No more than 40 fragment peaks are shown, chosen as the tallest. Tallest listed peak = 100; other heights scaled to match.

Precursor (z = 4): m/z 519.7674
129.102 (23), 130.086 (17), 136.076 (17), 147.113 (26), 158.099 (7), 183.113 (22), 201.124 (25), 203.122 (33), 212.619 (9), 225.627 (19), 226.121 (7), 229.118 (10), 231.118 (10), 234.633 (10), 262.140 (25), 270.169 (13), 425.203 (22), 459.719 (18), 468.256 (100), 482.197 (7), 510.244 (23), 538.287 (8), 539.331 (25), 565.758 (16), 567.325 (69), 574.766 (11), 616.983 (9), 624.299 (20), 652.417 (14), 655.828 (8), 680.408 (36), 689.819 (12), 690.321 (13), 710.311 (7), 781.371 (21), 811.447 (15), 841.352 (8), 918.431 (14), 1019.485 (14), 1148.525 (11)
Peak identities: 129.102 = y1-H2O, 130.086 = y1-NH3, 136.076 = imm Y, 147.113 = y1, 201.124 = a2, 203.122 = internal-MV-CO, 229.118 = b2, 231.118 = internal-MV, 234.633 = b4-H2O(2+), 262.140 = y2, 425.203 = y3, 459.719 = y7(2+), 468.256 = b4-H2O, 482.197 = internal-ETHN, 510.244 = y8(2+), 538.287 = y4, 565.758 = y9-H2O(2+), 567.325 = b5-H2O, 574.766 = y9(2+), 624.299 = y10(2+), 680.408 = b6-H2O, 689.819 = y11(2+), 690.321 = y11(2+) 13C, 781.371 = y6, 811.447 = b7-H2O, 918.431 = y7, 1019.485 = y8, 1148.525 = y9
Matches: {"EVTRVLMVETHNEIYDK": 0.99}
Mods: none
Molecular formula: C90H146N24O30S
Error: +2.3 ppm
Matched intensity: 81%
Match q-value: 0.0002
Taxon: Homo sapiens
Observed mass: 2075.040 Da
Order not fixed by the main ion series: E1-V2, T3-L6, N12-E13

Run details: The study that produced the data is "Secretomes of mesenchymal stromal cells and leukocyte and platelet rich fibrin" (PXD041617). The sample was obtained from Homo sapiens. Sample conditions: material: L-PRF conditioned medium; extract: conditioned medium, 3 kDa ultrafiltration. The peptides result from digestion with trypsin. MS instrument: LTQ Orbitrap Elite | fragmentation: HCD.